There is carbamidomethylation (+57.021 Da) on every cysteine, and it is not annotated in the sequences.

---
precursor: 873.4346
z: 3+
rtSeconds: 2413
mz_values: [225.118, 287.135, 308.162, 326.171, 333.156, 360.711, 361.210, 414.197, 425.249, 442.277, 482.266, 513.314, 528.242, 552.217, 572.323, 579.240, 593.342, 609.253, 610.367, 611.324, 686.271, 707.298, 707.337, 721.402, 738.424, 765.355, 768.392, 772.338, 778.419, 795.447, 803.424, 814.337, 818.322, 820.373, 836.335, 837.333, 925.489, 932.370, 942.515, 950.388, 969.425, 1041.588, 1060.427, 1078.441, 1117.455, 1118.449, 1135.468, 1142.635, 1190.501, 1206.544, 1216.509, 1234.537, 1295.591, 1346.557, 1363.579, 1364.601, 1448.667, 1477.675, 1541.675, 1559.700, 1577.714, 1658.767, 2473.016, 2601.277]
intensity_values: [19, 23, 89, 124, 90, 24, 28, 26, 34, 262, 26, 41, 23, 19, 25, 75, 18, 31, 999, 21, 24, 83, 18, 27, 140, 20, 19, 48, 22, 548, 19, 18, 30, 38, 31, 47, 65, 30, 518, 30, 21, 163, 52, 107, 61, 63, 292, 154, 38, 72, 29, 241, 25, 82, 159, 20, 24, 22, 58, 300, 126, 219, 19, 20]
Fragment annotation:
m/z 442.277: y4
m/z 513.314: y5 +A
m/z 610.367: y6 +P
m/z 738.424: y7 +Q
m/z 795.447: y8 +G
m/z 942.515: y9 +F
m/z 1041.588: y10 +V
m/z 1142.635: y11 +T
m/z 579.240: b6
m/z 707.298: b7 +Q
m/z 836.335: b8 +E
m/z 950.388: b9 +N
m/z 1078.441: b10 +Q
m/z 1135.468: b11 +G
m/z 1234.537: b12 +V
m/z 1363.579: b13 +E
m/z 1577.714: b15 +LT
m/z 425.249: y4-17
m/z 593.342: y6-17
m/z 721.402: y7-17
m/z 778.419: y8-17
m/z 925.489: y9-17
m/z 818.322: b8-18
m/z 932.370: b9-18
m/z 1060.427: b10-18
m/z 1117.455: b11-18
m/z 1118.449: b11-17
m/z 1216.509: b12-18
m/z 1346.557: b13-17
m/z 1559.700: b15-18
m/z 1658.767: b16-18
m/z 308.162: a3
m/z 1206.544: a12
m/z 287.135: int(TAGG)
m/z 333.156: int(FGQ)
m/z 414.197: int(QGVE)
Top candidate: YTAGGEQENQGVELTVFGQPAPGLR
Conf.: 0.99
Alternatives: n/a
Modifications: none
Intensity explained: 86%
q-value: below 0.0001
Protein: TonB-dependent receptor (CCNA_03023, A0A0H3CAJ6)
Organism: Caulobacter vibrioides
Observed mass: 2617.282 Da
Order not fixed by the main ion series: Y1-E6, P22-R25

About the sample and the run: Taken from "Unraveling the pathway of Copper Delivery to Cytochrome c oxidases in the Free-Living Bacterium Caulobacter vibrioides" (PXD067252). This one is from Caulobacter vibrioides NA1000. Sample details: strain: NA1000; material: whole cells. Peptides were produced with trypsin as the protease. Data were collected on timsTOF Pro.